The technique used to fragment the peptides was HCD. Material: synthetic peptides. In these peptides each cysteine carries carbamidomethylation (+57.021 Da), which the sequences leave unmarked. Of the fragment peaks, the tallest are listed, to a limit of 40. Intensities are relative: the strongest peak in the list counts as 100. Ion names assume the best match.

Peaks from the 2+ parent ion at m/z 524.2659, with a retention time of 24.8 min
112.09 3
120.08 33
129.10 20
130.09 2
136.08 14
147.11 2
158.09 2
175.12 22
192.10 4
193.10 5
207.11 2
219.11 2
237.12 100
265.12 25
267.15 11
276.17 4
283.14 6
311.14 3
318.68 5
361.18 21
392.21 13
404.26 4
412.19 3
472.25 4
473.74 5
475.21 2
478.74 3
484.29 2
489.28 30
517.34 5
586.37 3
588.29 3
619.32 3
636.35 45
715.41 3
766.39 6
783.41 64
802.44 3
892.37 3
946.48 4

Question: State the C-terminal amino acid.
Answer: That is arginine (R).

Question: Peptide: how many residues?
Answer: Number of residues: 8.

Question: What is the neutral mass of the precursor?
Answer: 1046.517 Da, from (m/z − 1.00728) × 2.

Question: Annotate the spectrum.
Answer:
175.12  y1 +R
361.18  y3 +GE
489.28  y4 +K
636.35  y5 +F
318.68  y5 2+
783.41  y6 +F
392.21  y6 2+
946.48  y7 +Y
473.74  y7 2+
265.12  b2 +TY
412.19  b3 +F
158.09  y1-NH3
472.25  y4-NH3
619.32  y5-NH3
766.39  y6-NH3
237.12  a2
276.17  FK internal
283.14  YF-CO internal
311.14  YF internal
112.09  imm R-NH3
120.08  imm F
136.08  imm Y

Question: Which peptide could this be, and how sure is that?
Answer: TYFFKGER - confident